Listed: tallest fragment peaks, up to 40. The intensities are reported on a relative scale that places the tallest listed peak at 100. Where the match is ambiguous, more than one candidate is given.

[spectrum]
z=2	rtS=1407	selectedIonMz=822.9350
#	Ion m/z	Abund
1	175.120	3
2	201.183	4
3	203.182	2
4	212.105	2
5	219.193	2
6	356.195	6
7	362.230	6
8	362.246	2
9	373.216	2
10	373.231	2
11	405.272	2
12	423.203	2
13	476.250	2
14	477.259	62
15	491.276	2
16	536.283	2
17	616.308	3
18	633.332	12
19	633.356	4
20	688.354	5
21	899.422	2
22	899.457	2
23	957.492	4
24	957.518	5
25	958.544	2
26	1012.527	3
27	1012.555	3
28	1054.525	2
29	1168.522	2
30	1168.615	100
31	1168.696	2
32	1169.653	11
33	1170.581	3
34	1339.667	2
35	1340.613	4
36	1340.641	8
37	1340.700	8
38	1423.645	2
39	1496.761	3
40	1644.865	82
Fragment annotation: 175.120 y1 | 373.216 y3 | 536.283 y4 | 633.332 y5 | 957.518 y8 | 1168.615 y10 | 362.230 b1 | 477.259 b2 | 688.354 b4 | 899.457 b6 | 1012.527 b7 | 356.195 y3-NH3 | 616.308 y5-NH3 | 1054.525 y9-NH3 | 1644.865 precursor
What it could be:
1. [iTRAQ8plex]-GDPNPNIPYPTR (almost certain)
Modifications: an iTRAQ 8-plex tag on the N-terminus
Elemental formula: C66[13C]7H113N20[15N]O22
Theoretical neutral mass: 1643.8574 Da
Mass error: -1.2 ppm
Share of listed intensity explained: 79%
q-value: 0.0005

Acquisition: Sample organism: Felis catus. Conditions of this sample: time: 7 days post-infection. Peptides were produced with trypsin as the protease. The instrument was TripleTOF 5600.